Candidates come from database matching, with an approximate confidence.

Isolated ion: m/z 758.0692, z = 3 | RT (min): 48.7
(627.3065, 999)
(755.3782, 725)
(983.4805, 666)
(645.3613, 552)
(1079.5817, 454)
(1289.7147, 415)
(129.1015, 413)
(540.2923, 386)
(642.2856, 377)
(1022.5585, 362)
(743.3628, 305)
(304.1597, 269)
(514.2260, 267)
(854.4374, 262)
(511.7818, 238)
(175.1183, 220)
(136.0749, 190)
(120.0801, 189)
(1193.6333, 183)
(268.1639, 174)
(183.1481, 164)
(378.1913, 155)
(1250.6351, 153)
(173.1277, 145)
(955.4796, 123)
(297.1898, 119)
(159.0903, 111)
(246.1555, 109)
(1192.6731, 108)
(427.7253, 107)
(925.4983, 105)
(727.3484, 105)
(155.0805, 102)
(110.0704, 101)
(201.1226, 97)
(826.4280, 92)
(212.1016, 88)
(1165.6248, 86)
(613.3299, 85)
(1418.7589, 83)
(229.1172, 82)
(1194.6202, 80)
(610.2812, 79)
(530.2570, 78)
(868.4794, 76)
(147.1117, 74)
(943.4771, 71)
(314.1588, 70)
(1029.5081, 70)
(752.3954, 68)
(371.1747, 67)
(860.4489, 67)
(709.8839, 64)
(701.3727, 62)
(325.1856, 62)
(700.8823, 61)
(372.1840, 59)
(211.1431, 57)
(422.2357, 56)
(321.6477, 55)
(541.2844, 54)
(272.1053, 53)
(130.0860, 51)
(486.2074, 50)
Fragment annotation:
175.1183  y1 +R
304.1597  y2 +E
530.2570  y4 +PE
627.3065  y5 +P
314.1588  y5²⁺
868.4794  y7 +LK
925.4983  y8 +G
1022.5585  y9 +P
511.7818  y9²⁺
1079.5817  y10 +G
540.2923  y10²⁺
1192.6731  y11 +L
1289.7147  y12 +P
645.3613  y12²⁺
1418.7589  y13 +E
709.8839  y13²⁺
514.2260  b5
642.2856  b6 +Q
755.3782  b7 +L
854.4374  b8 +V
983.4805  b9 +E
1193.6333  b11 +PL
1250.6351  b12 +G
610.2812  y5-NH3
700.8823  y13-H2O²⁺
701.3727  y13-NH3²⁺
1165.6248  a11
752.3954  parent-NH3³⁺
155.0805  int. GP
183.1481  int. PL-CO
201.1226  int. VE-CO
211.1431  int. PL
212.1016  int. GPG
229.1172  int. VE
268.1639  int. PLG
325.1856  int. LGPG
422.2357  int. PLGPG
Putative peptide: M[Oxidation]GLVD[Dehydrated]QLVEPLGPGLKPPEER
Conf.: very likely
Mods: oxidation on M1 and dehydration on D5 | Calculated monoisotopic mass: 2271.1933 Da | Share of listed intensity explained: 73% | Bonds covered: 14 of 20 | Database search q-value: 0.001 | From protein: Trifunctional enzyme subunit alpha, mitochondrial (HADHA, P40939) | Position in protein: 215-235 | Species: Homo sapiens | Measured neutral mass: 2271.186 Da

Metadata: The analysed material came from Homo sapiens. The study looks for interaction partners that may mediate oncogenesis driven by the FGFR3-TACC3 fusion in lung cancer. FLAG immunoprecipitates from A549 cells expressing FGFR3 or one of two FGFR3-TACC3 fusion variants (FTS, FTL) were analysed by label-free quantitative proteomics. Conditions of this sample: strain: A549; material: cell lysate immunoprecipitate; genotype: FGFR3 overexpression; extract: anti-FLAG immunoprecipitation. The protease here was trypsin. Instrument and fragmentation method: Orbitrap Exploris 480, HCD.